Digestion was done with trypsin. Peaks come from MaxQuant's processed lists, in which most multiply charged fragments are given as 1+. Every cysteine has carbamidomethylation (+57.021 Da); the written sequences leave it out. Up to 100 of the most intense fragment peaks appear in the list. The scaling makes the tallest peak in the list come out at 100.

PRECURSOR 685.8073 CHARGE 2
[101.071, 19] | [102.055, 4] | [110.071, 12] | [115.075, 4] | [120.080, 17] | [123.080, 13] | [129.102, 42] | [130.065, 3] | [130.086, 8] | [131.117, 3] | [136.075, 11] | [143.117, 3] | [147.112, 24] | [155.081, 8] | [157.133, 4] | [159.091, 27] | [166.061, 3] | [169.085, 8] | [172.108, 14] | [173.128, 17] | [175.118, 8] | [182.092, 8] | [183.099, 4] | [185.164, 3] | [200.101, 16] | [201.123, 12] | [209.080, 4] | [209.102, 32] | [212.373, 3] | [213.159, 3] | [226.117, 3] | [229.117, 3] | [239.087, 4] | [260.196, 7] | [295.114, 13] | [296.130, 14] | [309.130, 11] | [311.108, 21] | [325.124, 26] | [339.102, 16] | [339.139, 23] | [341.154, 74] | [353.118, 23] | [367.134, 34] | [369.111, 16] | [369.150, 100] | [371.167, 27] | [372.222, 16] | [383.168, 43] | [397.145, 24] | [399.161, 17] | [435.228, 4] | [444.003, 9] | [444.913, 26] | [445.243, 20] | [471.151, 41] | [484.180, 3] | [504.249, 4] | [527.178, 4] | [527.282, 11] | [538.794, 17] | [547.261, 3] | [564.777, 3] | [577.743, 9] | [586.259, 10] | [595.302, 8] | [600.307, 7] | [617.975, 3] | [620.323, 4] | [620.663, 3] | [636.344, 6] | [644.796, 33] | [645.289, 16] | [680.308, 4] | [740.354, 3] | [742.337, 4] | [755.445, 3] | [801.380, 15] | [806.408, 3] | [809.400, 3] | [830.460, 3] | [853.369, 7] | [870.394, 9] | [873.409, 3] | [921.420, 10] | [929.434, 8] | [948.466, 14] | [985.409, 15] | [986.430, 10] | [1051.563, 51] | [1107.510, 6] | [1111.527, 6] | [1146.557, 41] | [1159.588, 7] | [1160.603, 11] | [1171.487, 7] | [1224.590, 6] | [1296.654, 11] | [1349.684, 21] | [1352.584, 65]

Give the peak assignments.
y1 = 147.112; y2 = 260.196; y5 = 595.302; y6 = 742.337; y7 = 870.394; y8 = 985.409; y9 = 1171.487; y9++ = 586.259; b2 = 200.101; y1-H2O = 129.102; y1-NH3 = 130.086; y7-NH3 = 853.369; y9-CH4SO = 1107.510; y9-NH3++ = 577.743; b2-H2O = 182.092; b3-NH3 = 369.150; b4-NH3 = 484.180; a1 = 101.071; a2 = 172.108; imm(W) = 159.091

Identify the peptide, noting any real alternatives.
* QAWDQM(ox)M(ox)STLK, probability 99%

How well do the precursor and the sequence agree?
Calculated m/z 685.8076 implies an error of -0.4 ppm.